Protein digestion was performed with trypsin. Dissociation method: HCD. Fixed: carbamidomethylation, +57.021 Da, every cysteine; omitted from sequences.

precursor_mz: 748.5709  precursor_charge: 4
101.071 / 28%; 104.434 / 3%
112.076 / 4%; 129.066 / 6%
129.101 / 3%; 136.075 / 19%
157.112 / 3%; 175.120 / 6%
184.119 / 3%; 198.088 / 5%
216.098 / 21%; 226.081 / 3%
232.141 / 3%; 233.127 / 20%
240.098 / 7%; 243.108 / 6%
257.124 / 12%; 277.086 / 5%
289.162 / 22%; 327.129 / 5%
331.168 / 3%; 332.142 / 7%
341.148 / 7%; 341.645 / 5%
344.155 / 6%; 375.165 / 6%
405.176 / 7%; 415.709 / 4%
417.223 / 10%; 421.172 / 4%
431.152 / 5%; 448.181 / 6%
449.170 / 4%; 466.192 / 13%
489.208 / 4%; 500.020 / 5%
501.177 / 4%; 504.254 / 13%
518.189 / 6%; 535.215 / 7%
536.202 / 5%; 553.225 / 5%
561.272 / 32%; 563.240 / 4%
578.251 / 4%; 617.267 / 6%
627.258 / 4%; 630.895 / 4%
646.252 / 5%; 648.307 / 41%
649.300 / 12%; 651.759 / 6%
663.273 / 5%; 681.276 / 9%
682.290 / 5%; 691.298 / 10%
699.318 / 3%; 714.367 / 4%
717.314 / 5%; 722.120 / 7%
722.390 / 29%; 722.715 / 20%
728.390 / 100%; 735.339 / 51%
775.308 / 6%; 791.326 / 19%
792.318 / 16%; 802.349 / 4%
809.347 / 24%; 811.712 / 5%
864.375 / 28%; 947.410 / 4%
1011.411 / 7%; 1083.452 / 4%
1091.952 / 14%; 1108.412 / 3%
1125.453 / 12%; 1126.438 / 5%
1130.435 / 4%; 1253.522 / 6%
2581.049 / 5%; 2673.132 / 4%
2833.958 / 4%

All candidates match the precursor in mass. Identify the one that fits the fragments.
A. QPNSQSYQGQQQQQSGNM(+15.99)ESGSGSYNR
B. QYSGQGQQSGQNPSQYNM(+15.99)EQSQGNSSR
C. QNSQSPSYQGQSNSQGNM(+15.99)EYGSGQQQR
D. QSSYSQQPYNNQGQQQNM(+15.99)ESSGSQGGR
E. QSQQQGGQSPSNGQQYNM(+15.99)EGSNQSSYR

Candidate D. Looking at matched b and y ions, we get 4 for A, 5 for B, 2 for C, 21 for D and 3 for E.

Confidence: 99%
Fragment annotation:
101.071	a1
136.075	imm. Y
175.120	y1
198.088	b2-18
216.098	b2
232.141	y2
243.108	int. NQ
257.124	int. QQ
277.086	int. M(+15.99)E
289.162	y3
344.155	int. SQQ
375.165	int. PYN
417.223	y4
448.181	b4-18
449.170	b4-17
466.192	b4
489.208	int. PYNN
504.254	y5
535.215	b5-18
536.202	b5-17
553.225	b5
561.272	y6
563.240	y11^2+
617.267	int. PYNNQ
627.258	y12^2+
648.307	y7
663.273	b6-18
681.276	b6
682.290	y13-18^2+
691.298	y13^2+
717.314	y8-18
735.339	y8
775.308	y15-17^2+
791.326	b7-18
792.318	b7-17
809.347	b7
864.375	y9
1011.411	y10
1083.452	y20-17^2+
1091.952	y20^2+
1108.412	y11-17
1125.453	y11
1253.522	y12